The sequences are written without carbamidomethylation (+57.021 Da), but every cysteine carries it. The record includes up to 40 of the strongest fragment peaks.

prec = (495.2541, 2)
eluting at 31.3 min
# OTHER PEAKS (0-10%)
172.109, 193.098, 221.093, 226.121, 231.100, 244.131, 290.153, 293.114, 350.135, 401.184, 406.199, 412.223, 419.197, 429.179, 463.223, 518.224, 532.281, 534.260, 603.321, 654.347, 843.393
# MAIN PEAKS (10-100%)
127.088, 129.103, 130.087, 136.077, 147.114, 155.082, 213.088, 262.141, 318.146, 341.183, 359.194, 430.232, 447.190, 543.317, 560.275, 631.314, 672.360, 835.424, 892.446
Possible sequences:
1. PGYELAPDK (near certain)
Modified residues: none
Chemical formula: C45H68N10O15
Theoretical neutral mass: 988.4866 Da
Intensity explained: 96%
Cleavages seen: 8 of 8
Source protein: Bone morphogenetic protein 1 (BMP1, P13497)
Residues: 576-584
Neutral mass: 988.494 Da
Order not fixed by the main ion series: none
Ion assignments:
y(1) 147.114
y(2) 262.141
y(3) 359.194
y(4) 430.232
y(5) 543.317
y(6) 672.360
y(7) 835.424
y(8) 892.446
b(2) 155.082
b(3) 318.146
b(4) 447.190
b(5) 560.275
b(6) 631.314
b(8) 843.393
y(1)-H2O 129.103
y(1)-NH3 130.087
y(2)-H2O 244.131
y(3)-H2O 341.183
y(4)-H2O 412.223
y(6)-H2O 654.347
b(4)-H2O 429.179
a(2) 127.088
a(3) 290.153
a(4) 419.197
a(5) 532.281
a(6) 603.321
internal GY-CO 193.098
internal PD 213.088
internal GY 221.093
internal YE 293.114
internal GYE 350.135
internal YEL 406.199
internal GYEL 463.223
Y immonium 136.077

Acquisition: In terms of species, the sample is from Homo sapiens. How were the ions fragmented? By HCD.